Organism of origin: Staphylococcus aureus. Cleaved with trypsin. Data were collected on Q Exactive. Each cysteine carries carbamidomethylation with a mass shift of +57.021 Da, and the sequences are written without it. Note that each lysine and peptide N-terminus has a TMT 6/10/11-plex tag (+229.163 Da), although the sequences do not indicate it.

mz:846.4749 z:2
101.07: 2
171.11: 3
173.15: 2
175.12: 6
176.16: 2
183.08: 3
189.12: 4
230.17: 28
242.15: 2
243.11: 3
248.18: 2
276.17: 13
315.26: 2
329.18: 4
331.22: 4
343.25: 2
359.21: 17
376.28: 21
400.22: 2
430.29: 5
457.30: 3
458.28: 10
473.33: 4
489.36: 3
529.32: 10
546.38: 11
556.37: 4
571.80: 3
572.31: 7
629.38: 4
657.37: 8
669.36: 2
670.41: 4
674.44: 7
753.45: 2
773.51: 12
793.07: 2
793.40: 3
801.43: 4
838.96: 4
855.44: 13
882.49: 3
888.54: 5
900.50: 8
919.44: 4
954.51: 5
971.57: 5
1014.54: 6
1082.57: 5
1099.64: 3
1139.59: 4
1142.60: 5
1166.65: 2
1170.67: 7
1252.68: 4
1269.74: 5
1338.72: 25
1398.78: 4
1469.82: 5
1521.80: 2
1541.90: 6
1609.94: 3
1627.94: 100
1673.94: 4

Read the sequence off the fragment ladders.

Precursor: m/z 846.4749; charge: 2+; neutral mass: 1690.935 Da.

With water plus a proton (19.018) as the starting point, the y ladder from the C-terminus reads:
y1 376.28: +357.26 = K(+229.16)
y2 489.36: +113.08 = L/I
y3 546.38: +57.02 = G
y4 674.44: +128.06 = Q
y5 773.51: +99.07 = V
y6 888.54: +115.03 = D
How far from the last y ion to MH+? 803.40 = an unread stretch

The b ladder begins at 1.007 (a proton) and is read from the N-terminus:
b1 359.21: +358.20 = E with the terminal +229.16
b2 458.28: +99.07 = V
b3 529.32: +71.04 = A
b4 657.37: +128.05 = Q
b6 919.44: +262.07 = a gap consistent with D + M(+15.99), or M + M

Across the two ladders, b 657.37 to the complement of y 888.54: 147.04 = M(+15.99)

Record: peptide EVAQM(+15.99)DVQGIK, matched; mass 1690.933 Da, calculated. The ladders do not distinguish L from I.

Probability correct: 99%
Labelled peaks: 101.07 immonium Q | 230.17 whole tag | 331.22 a1+ | 359.21 b1+ | 376.28 y1+ | 430.29 a2+ | 458.28 b2+ | 489.36 y2+ | 529.32 b3+ | 546.38 y3+ | 629.38 a4+ | 657.37 b4+ | 674.44 y4+ | 773.51 y5+ | 855.44 b6-CH4SO+ | 888.54 y6+ | 919.44 b6+ | 954.51 b7-CH4SO+ | 971.57 y7-CH4SO+ | 1082.57 b8-CH4SO+ | 1099.64 y8-CH4SO+ | 1139.59 b9-CH4SO+ | 1170.67 y9-CH4SO+ | 1252.68 b10-CH4SO+ | 1269.74 y10-CH4SO+